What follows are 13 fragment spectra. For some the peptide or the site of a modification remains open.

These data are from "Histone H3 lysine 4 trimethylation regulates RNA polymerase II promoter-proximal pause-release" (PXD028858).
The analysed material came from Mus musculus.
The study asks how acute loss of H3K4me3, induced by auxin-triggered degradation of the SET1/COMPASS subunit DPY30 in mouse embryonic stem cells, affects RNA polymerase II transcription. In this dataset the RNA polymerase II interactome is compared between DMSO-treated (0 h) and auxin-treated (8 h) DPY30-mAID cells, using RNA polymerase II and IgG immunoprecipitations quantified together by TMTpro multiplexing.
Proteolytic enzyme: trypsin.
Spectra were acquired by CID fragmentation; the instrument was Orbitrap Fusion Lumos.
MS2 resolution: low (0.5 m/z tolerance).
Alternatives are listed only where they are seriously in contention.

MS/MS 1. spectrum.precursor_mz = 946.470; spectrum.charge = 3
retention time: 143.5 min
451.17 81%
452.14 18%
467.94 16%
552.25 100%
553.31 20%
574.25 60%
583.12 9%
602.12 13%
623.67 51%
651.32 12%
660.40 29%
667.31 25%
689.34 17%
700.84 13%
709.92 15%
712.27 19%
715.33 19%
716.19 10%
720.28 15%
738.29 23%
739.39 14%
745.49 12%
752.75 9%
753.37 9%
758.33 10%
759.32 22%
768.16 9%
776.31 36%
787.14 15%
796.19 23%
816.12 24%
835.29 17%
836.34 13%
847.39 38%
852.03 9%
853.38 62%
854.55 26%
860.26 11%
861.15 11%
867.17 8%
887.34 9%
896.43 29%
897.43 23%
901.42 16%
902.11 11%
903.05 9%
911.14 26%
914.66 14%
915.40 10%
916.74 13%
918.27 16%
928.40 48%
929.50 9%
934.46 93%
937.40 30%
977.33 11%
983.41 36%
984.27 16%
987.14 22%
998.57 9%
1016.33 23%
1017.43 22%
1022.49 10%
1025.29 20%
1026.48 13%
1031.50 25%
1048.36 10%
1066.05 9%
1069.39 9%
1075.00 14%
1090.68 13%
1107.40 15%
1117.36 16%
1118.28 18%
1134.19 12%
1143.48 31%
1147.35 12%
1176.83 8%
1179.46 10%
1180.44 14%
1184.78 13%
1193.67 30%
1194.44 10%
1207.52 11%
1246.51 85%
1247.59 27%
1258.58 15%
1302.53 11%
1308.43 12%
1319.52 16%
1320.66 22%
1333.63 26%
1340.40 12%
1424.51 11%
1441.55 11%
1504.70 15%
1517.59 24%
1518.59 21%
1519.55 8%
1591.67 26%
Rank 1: [+304.2071]-EGADTGVNVVSPVTDSSAASSC[+47.9847]K[+304.2071]
Certainty: tentative, 40%
Measured neutral mass: 2836.388 Da
Explained peaks:
mz,ion
934.46,b7
1246.51,b10
451.17,y1
574.25,b9^2+
847.39,y5
776.31,y4
1247.59,b10 isotope
1333.63,b11
1591.67,y13
1031.50,b19^2+ or b8-NH3
667.31,b11^2+
816.12,b14^2+
759.32,y4-NH3
452.14,y1 isotope
835.29,b6
689.34,y3
918.27,y6
1504.70,y12
1075.00,b20^2+
602.12,y2
1308.43,y10
1207.52,y9
1048.36,b8
758.33,y4-H2O
752.75,y12^2+

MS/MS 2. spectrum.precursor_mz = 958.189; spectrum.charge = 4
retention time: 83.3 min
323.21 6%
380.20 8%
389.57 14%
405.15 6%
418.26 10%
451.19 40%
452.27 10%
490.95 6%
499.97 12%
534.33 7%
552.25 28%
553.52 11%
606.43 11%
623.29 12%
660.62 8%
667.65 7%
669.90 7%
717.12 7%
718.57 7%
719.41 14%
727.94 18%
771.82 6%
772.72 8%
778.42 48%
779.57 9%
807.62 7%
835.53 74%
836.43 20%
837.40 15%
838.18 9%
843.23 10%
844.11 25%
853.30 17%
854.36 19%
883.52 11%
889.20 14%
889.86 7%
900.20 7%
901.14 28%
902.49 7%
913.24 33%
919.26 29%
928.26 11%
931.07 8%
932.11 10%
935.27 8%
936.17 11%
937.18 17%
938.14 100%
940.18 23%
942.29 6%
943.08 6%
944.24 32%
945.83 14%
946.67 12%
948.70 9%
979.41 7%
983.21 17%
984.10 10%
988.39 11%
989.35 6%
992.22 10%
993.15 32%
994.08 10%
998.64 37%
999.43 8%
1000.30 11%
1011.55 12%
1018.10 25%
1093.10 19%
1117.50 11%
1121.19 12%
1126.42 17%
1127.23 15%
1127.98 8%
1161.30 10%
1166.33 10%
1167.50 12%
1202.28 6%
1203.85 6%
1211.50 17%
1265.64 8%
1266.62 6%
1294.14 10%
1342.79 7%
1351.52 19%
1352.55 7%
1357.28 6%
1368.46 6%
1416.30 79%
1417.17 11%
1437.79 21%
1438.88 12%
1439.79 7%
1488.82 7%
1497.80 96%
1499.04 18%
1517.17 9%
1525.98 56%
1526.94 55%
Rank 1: [+304.2071]-DK[+304.2071]EDDGGEDDDANCNLICGDEYGPETK[+304.2071]
Certainty: good, 90%
Measured neutral mass: 3828.727 Da
Explained peaks:
mz,ion
1497.80,b22^2+ or y11-H2O
1416.30,b21^2+ or y24-H2O^2+
835.53,y5
778.42,y4
451.19,y1
998.64,y6
993.15,b13^2+
552.25,y2
836.43,y5 isotope
727.94,b8^2+
1211.50,b5
499.97,y6^2+
606.43,b5^2+
936.17,b12^2+
452.27,y1 isotope
779.57,y4 isotope
534.33,y2-H2O

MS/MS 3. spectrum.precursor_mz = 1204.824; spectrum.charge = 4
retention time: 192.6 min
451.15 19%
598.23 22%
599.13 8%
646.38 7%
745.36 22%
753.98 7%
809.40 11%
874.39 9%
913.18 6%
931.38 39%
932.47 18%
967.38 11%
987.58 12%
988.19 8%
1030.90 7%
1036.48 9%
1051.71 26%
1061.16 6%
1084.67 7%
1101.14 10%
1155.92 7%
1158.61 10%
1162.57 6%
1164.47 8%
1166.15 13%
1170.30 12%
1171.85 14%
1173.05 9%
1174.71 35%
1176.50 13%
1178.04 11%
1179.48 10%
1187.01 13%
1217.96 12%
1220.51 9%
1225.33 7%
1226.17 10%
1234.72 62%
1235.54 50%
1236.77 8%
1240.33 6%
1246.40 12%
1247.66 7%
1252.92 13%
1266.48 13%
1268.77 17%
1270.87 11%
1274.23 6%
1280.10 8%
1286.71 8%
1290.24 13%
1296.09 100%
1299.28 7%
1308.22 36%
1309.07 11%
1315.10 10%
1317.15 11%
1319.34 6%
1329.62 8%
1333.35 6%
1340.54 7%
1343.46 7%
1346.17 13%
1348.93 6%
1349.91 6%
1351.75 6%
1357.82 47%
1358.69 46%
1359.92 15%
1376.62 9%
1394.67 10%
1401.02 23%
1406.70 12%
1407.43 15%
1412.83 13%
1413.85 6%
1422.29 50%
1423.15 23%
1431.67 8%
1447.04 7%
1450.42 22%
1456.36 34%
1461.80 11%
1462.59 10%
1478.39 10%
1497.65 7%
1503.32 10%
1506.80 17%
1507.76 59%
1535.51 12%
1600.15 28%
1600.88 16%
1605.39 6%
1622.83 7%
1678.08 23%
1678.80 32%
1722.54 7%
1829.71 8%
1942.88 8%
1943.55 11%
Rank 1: [TMTpro]-DYGPRPDADSESDNSDNNTIFVQGLGEGVSTDQVGEFFK[TMTpro] isolated at M+1
Certainty: fair, 65%
Next best: [TMTpro]-DYGPRPDADSESDNSDNNTIFVQ[Deamidated]GLGEGVSTDQVGEFFK[TMTpro], speculative, 10%
Measured neutral mass: 4815.267 Da (M+1 peak)
Explained peaks (best match):
mz,ion
1234.72,b20^2+
1507.76,b11
1357.82,b22^2+
931.38,y5
1308.22,b21^2+
1174.71,y19^2+
1600.15,b27^2+
1051.71,y17^2+
1678.08,b29^2+
1450.42,b24^2+
598.23,y2
745.36,y3
451.15,y1
932.47,y5 isotope
1506.80,b25^2+
1176.50,b8
1535.51,b26^2+
987.58,y16^2+
1178.04,b19^2+
809.40,y12^2+
1158.61,y7
1101.14,y18^2+
874.39,y4
1329.62,y22-H2O^2+
1942.88,b34^2+
599.13,y2 isotope
1829.71,b32^2+
1497.65,b25-H2O^2+
1225.33,b20-H2O^2+
646.38,b9^2+

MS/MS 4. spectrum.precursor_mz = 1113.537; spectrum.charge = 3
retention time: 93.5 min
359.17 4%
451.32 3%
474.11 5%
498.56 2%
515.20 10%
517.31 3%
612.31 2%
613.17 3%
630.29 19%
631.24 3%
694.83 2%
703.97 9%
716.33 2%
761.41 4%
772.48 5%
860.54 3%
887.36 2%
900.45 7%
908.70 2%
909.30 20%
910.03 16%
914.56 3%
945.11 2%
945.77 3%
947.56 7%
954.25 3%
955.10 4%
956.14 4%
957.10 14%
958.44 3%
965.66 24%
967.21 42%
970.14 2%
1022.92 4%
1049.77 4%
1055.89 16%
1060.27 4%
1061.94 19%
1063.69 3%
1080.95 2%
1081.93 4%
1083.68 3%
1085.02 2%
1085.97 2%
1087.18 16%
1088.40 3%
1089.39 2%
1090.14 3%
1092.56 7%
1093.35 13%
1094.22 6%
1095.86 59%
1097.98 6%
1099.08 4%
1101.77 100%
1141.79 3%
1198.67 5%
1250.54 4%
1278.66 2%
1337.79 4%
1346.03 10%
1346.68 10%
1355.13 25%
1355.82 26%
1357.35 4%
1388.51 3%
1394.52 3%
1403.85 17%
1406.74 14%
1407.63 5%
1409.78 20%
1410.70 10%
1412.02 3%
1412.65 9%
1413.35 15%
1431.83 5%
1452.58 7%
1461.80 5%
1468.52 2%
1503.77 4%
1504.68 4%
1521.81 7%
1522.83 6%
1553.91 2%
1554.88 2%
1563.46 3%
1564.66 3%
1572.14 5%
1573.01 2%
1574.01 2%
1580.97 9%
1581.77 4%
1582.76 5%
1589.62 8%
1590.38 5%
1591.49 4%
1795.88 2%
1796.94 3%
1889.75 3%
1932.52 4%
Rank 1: [TMTpro]-LVIASTLYEDGTLDDGEYNPTDDRPSR + a sodium ion in place of a proton (+21.982 Da) (site open)
Certainty: tentative, 40%
Measured neutral mass: 3337.589 Da
Explained peaks:
mz,ion
967.21,b15^2+
1355.13,y24^2+ or b22^2+
909.30,b14^2+
630.29,y5
1403.85,b23-H2O^2+ or a10
1087.18,y19^2+
1406.74,y12
515.20,y4
1346.03,b22-H2O^2+ or y24-H2O^2+
1412.65,b23^2+
703.97,y12^2+
1198.67,b19^2+
1431.83,b10
1582.76,b26^2+
1407.63,y12 isotope
761.41,y13^2+
359.17,y3
1022.92,y18^2+
631.24,y5 isotope
1388.51,y12-H2O
517.31,b2

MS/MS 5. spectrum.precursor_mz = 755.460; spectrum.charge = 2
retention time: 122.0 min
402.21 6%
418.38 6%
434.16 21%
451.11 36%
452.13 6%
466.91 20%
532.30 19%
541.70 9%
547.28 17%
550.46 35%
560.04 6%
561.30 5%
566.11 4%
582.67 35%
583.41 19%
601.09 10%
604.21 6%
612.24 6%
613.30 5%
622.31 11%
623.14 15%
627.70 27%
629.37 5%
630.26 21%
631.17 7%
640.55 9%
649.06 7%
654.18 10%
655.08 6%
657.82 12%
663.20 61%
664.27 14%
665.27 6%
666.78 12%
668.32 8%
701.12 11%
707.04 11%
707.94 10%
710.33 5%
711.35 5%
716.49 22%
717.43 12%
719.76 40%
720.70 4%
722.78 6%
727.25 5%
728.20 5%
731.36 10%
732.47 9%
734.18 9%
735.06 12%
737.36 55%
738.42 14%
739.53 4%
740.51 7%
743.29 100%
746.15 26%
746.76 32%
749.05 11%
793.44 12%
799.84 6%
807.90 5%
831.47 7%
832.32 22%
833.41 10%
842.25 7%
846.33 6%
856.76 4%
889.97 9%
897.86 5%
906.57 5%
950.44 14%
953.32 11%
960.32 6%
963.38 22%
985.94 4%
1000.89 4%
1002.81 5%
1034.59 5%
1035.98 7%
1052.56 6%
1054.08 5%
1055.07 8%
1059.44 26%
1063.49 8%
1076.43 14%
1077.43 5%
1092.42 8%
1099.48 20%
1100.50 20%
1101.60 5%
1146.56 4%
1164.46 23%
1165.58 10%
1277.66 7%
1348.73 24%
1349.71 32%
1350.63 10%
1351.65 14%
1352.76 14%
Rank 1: [TMTpro]-EIGIQ[Deamidated]NVK[TMTpro]
Certainty: good, 95%
Matched intensity: 20% | Measured neutral mass: 1508.905 Da
Explained peaks:
mz,ion
451.11,y1
550.46,y2
746.76,p-H2O^2+
1059.44,b7
963.38,y6
434.16,b1
532.30,y2-H2O
547.28,b2
1076.43,y7
793.44,y4
960.32,b6
452.13,y1 isotope
604.21,b3
846.33,b5
1077.43,y7 isotope
906.57,y5

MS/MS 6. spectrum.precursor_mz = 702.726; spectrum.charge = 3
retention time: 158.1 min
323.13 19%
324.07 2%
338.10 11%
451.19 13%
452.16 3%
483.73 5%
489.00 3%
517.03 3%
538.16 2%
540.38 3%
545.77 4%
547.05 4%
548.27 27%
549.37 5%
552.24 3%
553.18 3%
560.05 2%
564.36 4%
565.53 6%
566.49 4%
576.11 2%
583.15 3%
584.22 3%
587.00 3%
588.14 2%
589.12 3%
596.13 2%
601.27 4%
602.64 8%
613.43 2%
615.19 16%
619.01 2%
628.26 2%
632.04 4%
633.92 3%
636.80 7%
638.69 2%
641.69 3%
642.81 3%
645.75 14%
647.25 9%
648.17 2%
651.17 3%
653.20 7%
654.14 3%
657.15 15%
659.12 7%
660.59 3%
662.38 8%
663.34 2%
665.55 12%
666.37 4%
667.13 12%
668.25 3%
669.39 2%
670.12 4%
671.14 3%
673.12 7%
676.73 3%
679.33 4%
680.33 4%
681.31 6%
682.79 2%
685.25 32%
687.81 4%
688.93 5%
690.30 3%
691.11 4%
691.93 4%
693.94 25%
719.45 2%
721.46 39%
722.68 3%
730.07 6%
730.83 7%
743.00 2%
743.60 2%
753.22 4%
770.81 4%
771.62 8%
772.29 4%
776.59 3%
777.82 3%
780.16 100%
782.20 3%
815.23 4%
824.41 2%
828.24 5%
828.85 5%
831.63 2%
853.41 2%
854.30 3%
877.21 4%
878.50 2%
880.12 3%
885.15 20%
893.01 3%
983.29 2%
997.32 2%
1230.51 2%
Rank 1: [TMTpro]-SLHPHVPGVTNLQVM[Oxidation]R isolated at M+1
Certainty: good, 90%
Matched intensity: 12% | Measured neutral mass: 2105.156 Da (M+1 peak)
Explained peaks:
mz,ion
721.46,b4-H2O
615.19,b9^2+ or y11^2+
665.55,b10^2+
662.38,y5
663.34,y5 isotope

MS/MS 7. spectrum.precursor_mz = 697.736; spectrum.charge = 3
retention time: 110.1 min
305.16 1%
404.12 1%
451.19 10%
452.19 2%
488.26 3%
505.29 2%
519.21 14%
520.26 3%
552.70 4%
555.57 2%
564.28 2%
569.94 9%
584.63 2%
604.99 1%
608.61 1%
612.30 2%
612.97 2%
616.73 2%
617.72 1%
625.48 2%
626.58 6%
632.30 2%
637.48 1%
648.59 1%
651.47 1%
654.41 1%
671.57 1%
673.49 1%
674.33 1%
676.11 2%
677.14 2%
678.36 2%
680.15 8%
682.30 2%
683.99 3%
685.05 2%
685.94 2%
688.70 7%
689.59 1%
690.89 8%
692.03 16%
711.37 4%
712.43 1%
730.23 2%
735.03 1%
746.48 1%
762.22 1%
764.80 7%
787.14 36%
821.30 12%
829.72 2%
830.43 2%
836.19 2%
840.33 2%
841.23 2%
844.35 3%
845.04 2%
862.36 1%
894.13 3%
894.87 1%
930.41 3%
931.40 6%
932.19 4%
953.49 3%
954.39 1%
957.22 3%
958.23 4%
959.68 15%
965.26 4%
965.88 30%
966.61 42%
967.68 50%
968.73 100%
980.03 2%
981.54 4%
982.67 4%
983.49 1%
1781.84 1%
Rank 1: [TMTpro]-VDLLNQEIEFLK[TMTpro] + a sodium ion in place of a proton (+21.982 Da) (site open)
Certainty: good, 90%
Measured neutral mass: 2090.186 Da
Explained peaks:
mz,ion
787.14,y10^2+
692.03,p-H2O^3+
519.21,b2
821.30,b11^2+
451.19,y1
569.94,b7^2+
690.89,b9^2+
626.58,b8^2+
711.37,y3
552.70,y6^2+
520.26,b2 isotope
953.49,y5
844.35,y11^2+
452.19,y1 isotope
730.23,y9^2+
616.73,y7^2+
840.33,y4
954.39,y5 isotope
712.43,y3 isotope

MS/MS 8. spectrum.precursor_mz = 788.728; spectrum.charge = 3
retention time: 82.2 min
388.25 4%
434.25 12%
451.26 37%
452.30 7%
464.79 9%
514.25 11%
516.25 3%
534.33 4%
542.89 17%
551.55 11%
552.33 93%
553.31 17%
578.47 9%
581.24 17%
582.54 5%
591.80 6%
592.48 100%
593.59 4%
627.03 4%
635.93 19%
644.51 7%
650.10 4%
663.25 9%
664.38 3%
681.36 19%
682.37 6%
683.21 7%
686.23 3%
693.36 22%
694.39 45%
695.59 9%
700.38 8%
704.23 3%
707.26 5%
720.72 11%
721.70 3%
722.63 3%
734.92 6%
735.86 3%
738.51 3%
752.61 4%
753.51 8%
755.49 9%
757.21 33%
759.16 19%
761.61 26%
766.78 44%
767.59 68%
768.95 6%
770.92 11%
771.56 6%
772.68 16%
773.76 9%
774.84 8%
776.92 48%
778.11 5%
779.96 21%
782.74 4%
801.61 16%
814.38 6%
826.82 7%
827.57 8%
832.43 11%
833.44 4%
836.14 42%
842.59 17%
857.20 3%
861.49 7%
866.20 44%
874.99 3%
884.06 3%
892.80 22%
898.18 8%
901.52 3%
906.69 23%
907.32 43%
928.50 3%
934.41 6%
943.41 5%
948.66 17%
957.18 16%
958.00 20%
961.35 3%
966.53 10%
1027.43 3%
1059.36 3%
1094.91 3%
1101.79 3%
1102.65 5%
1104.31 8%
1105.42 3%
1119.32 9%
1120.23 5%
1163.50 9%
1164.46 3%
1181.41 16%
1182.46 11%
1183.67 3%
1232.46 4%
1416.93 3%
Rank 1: [+304.2071]-EM[+15.9949]LPHVGVSDFC[+47.9847]ETK[+304.2071]
Certainty: tentative, 40%
Measured neutral mass: 2363.162 Da
Explained peaks:
mz,ion
592.48,b8^2+
552.33,y2
694.39,b3
766.78,b11^2+
907.32,b13^2+
836.14,y12^2+
451.26,y1
892.80,y13^2+
693.36,b10^2+
681.36,y3
635.93,b9^2+
842.59,b12^2+
542.89,b7^2+
553.31,y2 isotope
581.24,b2
1181.41,y7
434.25,b1
832.43,y4
1182.46,y7 isotope
514.25,b6^2+
464.79,b5^2+
695.59,b3 isotope
1163.50,y7-H2O
452.30,y1 isotope
682.37,y3 isotope
814.38,y4-H2O
1027.43,b6
928.50,b5

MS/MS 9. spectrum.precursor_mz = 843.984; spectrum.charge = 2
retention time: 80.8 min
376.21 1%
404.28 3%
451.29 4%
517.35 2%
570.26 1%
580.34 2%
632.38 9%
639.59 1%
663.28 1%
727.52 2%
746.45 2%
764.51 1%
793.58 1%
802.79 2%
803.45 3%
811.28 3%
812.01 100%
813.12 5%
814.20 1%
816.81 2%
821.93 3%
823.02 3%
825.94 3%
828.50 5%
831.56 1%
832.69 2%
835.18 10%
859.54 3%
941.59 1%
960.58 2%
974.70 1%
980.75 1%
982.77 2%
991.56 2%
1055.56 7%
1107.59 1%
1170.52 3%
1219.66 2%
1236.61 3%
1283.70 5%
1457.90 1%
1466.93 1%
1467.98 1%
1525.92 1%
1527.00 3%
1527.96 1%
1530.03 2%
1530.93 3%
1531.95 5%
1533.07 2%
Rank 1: [TMTpro]-VLDNLTM[Oxidation]EK[TMTpro]
Certainty: firm, 99%
Matched intensity: 25% | Measured neutral mass: 1685.953 Da
Explained peaks:
mz,ion
835.18,p-H2O^2+
632.38,b3
1055.56,y6
828.50,y4
1283.70,y8
451.29,y1
404.28,b1
859.54,b5
1236.61,b8
1170.52,y7
580.34,y2
960.58,b6
746.45,b4
1107.59,b7

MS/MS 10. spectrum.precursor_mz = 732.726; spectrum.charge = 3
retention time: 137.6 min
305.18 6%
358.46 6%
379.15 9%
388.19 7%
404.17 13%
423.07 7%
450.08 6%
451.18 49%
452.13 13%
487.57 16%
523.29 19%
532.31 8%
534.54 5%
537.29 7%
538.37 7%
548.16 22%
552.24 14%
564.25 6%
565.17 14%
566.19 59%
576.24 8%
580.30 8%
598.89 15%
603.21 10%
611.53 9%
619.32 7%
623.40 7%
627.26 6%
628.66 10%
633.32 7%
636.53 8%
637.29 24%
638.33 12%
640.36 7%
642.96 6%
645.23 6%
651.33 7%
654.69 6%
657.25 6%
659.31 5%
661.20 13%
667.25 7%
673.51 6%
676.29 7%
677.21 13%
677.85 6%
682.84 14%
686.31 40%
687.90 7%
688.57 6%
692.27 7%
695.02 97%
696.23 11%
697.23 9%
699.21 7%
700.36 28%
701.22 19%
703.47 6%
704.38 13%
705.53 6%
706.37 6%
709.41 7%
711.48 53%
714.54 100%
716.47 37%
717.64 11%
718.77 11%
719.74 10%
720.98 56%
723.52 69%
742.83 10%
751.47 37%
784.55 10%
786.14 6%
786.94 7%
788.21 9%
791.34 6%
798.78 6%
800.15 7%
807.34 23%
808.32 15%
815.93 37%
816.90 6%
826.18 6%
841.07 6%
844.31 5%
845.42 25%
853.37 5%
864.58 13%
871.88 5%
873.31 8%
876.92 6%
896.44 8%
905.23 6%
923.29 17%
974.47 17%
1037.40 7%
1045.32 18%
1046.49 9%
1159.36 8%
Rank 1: [TMTpro]-VQALEEANNDLEN[Deamidated]K[TMTpro]
Certainty: firm, 99%
Matched intensity: 38% | Measured neutral mass: 2195.156 Da
Explained peaks:
mz,ion
695.02,b10^2+ or y3
566.19,y2
451.18,y1
716.47,b4
751.47,b11^2+
815.93,b12^2+
845.42,b5
637.29,b9^2+
548.16,y2-H2O
523.29,b7^2+
1045.32,b7
974.47,b6
923.29,y5
404.17,b1
677.21,y3-H2O
452.13,y1 isotope
717.64,b4 isotope
603.21,b3
1046.49,b7 isotope
611.53,y8^2+
1159.36,b8
576.24,y7^2+
532.31,b2
676.29,y9^2+
1037.40,y6

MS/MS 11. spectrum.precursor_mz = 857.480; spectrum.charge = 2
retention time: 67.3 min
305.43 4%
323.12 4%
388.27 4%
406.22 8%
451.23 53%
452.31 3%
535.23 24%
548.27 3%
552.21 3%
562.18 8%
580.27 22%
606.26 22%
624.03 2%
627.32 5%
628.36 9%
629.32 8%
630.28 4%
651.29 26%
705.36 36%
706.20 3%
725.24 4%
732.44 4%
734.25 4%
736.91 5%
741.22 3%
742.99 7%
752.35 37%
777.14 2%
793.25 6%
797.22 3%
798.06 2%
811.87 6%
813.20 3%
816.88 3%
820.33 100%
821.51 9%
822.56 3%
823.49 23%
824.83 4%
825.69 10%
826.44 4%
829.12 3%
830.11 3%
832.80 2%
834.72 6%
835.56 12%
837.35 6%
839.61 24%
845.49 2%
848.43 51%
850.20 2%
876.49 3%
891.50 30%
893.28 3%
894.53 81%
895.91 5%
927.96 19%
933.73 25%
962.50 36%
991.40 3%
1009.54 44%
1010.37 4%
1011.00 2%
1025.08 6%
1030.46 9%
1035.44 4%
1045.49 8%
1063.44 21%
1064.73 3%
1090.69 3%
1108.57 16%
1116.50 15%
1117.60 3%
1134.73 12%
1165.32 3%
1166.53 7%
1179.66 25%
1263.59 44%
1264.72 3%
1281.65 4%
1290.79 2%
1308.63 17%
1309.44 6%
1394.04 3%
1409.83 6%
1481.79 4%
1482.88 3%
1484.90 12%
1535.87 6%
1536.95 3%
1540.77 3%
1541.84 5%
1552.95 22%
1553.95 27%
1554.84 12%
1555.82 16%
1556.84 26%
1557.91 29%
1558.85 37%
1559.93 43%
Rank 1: [TMTpro]-TEAVDAATAEK[TMTpro]
Certainty: firm, 99%
Matched intensity: 58% | Measured neutral mass: 1712.945 Da
Explained peaks:
mz,ion
820.33,b5
894.53,y6
451.23,y1
848.43,p-H2O^2+
1263.59,b10
1009.54,y7
752.35,y4
962.50,b7
705.36,b4
891.50,b6
651.29,y3
1179.66,y9
535.23,b2
823.49,y5
606.26,b3
580.27,y2
1063.44,b8
1308.63,y10
1108.57,y8
1116.50,b9-H2O
821.51,b5 isotope
406.22,b1
1045.49,b8-H2O
1309.44,y10 isotope
1010.37,y7 isotope
876.49,y6-H2O
1264.72,b10 isotope
452.31,y1 isotope
1117.60,b9-H2O isotope
991.40,y7-H2O
706.20,b4 isotope

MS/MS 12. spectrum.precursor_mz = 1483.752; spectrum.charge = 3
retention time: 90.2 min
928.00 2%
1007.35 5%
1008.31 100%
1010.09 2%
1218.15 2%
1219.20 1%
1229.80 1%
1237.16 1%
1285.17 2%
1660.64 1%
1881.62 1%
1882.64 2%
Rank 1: [TMTpro]-SSSAASGSYGHLSAGALSPAFTFPHPIN[Deamidated]PVAYQQILSQQR isolated at M+1
Certainty: speculative, 20%
Next best: [TMTpro]-SSSAASGSYGHLSAGALSPAFTFPHPINPVAYQQ[Deamidated]ILSQQR isolated at M+1, speculative, 5%; [TMTpro]-SSSAASGSYGHLSAGALSPAFTFPHPINPVAYQQILSQ[Deamidated]QR isolated at M+1, speculative, 5%; [TMTpro]-SSSAASGSYGHLSAGALSPAFTFPHPINPVAYQ[Deamidated]QILSQQR isolated at M+1, speculative, 5%
Measured neutral mass: 4448.234 Da (M+1 peak)
Explained peaks (best match):
mz,ion
1008.31,y28-H2O^3+ or y28-NH3^3+

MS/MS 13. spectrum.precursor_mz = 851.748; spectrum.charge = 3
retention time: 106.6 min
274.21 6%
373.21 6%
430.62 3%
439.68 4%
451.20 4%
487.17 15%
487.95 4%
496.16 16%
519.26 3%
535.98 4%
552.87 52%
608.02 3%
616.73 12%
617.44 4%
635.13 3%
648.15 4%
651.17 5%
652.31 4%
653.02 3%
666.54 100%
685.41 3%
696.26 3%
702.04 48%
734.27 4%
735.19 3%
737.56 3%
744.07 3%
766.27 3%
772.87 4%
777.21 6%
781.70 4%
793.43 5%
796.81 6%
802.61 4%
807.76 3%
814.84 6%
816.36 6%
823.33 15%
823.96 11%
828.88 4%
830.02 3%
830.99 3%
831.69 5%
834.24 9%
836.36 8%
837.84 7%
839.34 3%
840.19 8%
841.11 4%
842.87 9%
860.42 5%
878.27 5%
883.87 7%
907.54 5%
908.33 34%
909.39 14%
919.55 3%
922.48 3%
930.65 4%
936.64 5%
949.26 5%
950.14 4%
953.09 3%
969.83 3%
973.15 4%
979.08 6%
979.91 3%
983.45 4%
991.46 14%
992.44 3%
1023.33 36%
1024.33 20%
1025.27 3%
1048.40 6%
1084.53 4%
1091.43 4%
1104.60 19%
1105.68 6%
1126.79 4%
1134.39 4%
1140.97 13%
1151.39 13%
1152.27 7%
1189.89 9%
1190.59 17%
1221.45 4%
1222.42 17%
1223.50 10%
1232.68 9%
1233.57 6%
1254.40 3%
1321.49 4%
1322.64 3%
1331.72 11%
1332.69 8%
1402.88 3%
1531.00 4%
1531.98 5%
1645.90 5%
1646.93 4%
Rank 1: [+304.2071]-DVEETLLQVAQDPDC[+47.9847]GDVVR
Certainty: speculative, 35%
Measured neutral mass: 2552.222 Da
Explained peaks:
mz,ion
666.54,b9^2+
552.87,b7^2+
702.04,b10^2+
1023.33,y9
908.33,y8
1024.33,y9 isotope
1104.60,b7
1222.42,y11
496.16,b6^2+
823.33,b12^2+
909.39,y8 isotope
991.46,b6
1140.97,b18^2+
1151.39,y10
616.73,b8^2+
1331.72,b9
1223.50,y11 isotope
1232.68,b8
1189.89,b19^2+
1332.69,b9 isotope
1152.27,y10 isotope
1105.68,b7 isotope
1233.57,b8 isotope
373.21,y3
274.21,y2
1645.90,b12
860.42,b5-H2O
1134.39,y10-NH3
1321.49,y12
1646.93,b12 isotope
696.26,y6
992.44,b6 isotope
519.26,b2
1322.64,y12 isotope